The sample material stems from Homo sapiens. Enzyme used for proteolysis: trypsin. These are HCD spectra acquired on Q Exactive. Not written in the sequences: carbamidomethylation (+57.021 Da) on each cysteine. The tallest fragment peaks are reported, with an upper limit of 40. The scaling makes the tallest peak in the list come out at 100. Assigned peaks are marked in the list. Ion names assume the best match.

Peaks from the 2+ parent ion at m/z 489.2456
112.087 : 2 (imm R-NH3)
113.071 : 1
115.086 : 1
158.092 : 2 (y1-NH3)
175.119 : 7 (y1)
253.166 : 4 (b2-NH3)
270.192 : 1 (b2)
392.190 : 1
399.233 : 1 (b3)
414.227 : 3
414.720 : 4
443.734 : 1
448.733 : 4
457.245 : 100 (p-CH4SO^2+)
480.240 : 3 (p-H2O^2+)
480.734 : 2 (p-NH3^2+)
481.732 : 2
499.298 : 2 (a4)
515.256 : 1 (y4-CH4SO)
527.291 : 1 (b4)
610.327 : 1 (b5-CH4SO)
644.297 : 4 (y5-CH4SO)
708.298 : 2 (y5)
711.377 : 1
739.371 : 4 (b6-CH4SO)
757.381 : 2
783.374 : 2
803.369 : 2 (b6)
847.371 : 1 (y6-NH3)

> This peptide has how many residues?
The peptide has 7 residues.

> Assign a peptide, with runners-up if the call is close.
LREQM(ox)ER - confident

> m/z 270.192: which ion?
The peak at m/z 270.192 is assigned to b2, which represents the first 2 residues (LR), charge 1+.

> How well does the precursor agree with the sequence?
Expected m/z 489.2453; deviation +0.6 ppm.

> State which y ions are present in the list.
y1 and y5.

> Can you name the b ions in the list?
b2, b3, b4 and b6.